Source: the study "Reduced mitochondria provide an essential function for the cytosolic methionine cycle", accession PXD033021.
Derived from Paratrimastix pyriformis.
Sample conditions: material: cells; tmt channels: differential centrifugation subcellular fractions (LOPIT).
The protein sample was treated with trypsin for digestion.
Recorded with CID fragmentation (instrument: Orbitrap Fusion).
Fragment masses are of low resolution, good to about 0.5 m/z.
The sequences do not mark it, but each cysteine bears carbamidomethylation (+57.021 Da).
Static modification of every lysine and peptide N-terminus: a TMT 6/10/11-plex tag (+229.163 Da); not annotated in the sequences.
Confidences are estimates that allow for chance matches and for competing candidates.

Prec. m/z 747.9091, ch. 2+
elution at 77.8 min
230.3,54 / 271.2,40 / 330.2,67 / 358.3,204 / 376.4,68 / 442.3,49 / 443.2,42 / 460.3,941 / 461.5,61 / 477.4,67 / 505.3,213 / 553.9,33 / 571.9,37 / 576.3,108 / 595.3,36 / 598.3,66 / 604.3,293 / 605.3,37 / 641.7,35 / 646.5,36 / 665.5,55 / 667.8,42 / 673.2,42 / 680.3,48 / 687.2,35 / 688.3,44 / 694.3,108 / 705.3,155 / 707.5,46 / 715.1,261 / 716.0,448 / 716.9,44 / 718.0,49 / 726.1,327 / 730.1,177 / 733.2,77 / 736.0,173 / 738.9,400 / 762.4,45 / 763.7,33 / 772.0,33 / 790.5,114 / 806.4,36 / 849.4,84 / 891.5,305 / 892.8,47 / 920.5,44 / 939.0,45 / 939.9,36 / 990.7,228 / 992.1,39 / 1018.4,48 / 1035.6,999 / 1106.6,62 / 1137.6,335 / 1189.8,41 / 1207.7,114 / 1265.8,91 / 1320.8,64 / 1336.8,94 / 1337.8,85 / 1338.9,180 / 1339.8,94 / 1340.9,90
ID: QFVTGSADATIR (prob. 99%)
Formula: C62[13C]4H108N17[15N]O21; Theoretical neutral mass: 1493.8041 Da; Error: -0.3 ppm; Intensity explained: 61%; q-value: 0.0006; Source protein: WD repeat protein (PAPYR_5491, A0ABQ8UHM2); Measured neutral mass: 1493.804 Da
Ions assigned:
  460.3 y4+
  646.5 y6+
  790.5 y8+
  891.5 y9+
  990.7 y10+
  1137.6 y11+
  358.3 b1+
  505.3 b2+
  604.3 b3+
  705.3 b4+
  762.4 b5+
  849.4 b6+
  920.5 b7+
  1035.6 b8+
  1106.6 b9+
  1207.7 b10+
  1320.8 b11+
  271.2 y2-NH3+
  442.3 y4-H2O+
  688.3 b4-NH3+
  1018.4 b8-NH3+
  1189.8 b10-H2O+
  330.2 a1+
  477.4 a2+
  576.3 a3+
  738.9 parent-H2O++
  605.3 b3+ isotope